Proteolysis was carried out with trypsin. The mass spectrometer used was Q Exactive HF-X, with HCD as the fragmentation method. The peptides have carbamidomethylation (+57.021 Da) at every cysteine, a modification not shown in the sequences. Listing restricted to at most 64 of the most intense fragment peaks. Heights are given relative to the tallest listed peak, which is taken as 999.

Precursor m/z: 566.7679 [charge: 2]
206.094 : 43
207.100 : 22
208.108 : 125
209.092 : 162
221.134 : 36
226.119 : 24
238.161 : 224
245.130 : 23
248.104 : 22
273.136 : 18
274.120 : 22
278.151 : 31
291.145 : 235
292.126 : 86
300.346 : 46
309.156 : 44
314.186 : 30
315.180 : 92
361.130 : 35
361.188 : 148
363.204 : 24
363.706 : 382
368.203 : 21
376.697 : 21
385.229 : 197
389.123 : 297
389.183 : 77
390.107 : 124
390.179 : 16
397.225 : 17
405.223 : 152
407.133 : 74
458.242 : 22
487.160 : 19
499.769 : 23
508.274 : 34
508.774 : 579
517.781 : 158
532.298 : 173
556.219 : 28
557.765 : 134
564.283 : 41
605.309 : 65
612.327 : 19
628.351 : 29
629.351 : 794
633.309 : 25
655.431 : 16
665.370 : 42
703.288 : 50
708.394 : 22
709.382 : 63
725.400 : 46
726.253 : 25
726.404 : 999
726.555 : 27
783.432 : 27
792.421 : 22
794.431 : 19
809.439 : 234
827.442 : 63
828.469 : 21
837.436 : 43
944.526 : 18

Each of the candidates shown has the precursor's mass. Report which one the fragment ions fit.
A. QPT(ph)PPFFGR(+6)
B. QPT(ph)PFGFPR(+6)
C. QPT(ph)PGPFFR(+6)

Answer: A
The matched b and y ions number 9 for A, 6 for B and 6 for C.

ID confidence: 0.99
Matched peaks: b(2)-18 208.108 | b(2)-17 209.092 | y(2)-17 221.134 | b(2) 226.119 | y(2) 238.161 | int PF 245.130 | b(3)-98 309.156 | y(5)^2+ 315.180 | y(6)^2+ 363.706 | y(3)-17 368.203 | y(3) 385.229 | b(3)-18 389.123 | b(3)-17 390.107 | y(7)-98^2+ 405.223 | b(3) 407.133 | b(4)-17 487.160 | precursor-98^2+ 517.781 | y(4) 532.298 | precursor-18^2+ 557.765 | y(5)-17 612.327 | y(5) 629.351 | y(6)-17 709.382 | y(6) 726.404 | y(7)-98 809.439